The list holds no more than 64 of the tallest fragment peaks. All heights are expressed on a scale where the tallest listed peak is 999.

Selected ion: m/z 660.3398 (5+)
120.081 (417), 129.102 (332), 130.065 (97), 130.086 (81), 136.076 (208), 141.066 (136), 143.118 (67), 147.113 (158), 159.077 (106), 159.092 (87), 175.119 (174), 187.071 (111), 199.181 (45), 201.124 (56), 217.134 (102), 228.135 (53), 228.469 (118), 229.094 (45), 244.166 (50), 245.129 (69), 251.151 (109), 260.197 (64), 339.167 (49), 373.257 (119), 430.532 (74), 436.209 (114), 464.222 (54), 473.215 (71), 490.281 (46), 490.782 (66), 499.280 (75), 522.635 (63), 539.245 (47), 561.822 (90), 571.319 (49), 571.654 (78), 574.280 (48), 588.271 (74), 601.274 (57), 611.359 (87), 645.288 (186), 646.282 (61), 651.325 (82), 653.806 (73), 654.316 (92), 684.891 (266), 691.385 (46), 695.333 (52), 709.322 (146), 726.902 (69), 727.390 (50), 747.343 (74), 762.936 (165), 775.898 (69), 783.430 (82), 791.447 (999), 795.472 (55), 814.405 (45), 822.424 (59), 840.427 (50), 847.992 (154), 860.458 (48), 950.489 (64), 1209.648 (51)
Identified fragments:
* 791.447 = y15^2
* 120.081 = F immonium
* 684.891 = y12^2
* 175.119 = y1
* 762.936 = y14^2
* 847.992 = y16^2
* 373.257 = y3
* 187.071 = b2
* 159.077 = a2
* 561.822 = y10^2
* 611.359 = y11^2
* 795.472 = y7
* 228.135 = internal LGG
Assignment: ADPFSAMHPGHGGVNQLGGVFVNGRPLPDVVR 0.90
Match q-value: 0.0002; Taxon: Homo sapiens; Residues whose order the peaks leave open: A1-D2, P3-Q16, G19-V20, N23-R25, P26-D29

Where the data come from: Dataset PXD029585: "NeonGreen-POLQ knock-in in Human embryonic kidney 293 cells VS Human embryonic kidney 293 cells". The sample comes from Homo sapiens. Nuclear extracts (5 mg) immunoprecipitated with mNeonGreen-Trap magnetic agarose beads, on-bead trypsin/LysC digestion, C18 StageTip desalting; label-free nanoLC-MS/MS on Orbitrap Exploris 480. Recorded for this sample: strain: HEK-293T; material: nuclear extract; extract: mNeonGreen-Trap immunoprecipitation. Digestion: trypsin. Spectra were recorded on Orbitrap Exploris 480 using HCD fragmentation.